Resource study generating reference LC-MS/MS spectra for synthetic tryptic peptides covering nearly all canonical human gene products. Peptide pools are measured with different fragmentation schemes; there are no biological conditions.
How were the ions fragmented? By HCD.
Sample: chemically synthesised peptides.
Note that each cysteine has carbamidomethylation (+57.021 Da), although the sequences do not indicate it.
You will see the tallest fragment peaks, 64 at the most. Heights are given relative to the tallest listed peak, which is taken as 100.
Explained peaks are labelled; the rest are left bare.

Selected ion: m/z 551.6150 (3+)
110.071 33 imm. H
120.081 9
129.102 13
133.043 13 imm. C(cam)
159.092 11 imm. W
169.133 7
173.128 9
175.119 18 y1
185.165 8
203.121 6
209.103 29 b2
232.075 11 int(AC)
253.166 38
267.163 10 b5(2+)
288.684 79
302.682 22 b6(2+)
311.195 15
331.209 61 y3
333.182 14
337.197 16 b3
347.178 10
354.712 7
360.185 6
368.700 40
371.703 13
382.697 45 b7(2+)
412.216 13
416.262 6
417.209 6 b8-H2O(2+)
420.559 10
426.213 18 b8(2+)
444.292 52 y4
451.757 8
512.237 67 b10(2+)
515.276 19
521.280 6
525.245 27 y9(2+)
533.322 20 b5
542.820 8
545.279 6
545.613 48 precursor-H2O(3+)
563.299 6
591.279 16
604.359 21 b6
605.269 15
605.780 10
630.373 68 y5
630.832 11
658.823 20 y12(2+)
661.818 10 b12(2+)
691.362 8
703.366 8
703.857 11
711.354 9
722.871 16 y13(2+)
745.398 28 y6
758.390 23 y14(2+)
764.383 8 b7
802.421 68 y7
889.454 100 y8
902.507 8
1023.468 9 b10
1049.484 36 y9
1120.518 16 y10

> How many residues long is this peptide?
It has 15 residues.

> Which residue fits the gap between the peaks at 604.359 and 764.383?
Gap 160.024: cysteine (C) with carbamidomethylation, residue mass 160.031.

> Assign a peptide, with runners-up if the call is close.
{"HAKPVACSGDWLGVR": "99%"}

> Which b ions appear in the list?
b2, b3, b5, b6, b7, b8, b10 and b12.

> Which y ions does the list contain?
y1, y3, y4, y5, y6, y7, y8, y9, y10, y12, y13 and y14.

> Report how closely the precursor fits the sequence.
Taking 551.6157 as the calculated m/z, the error equals -1.3 ppm.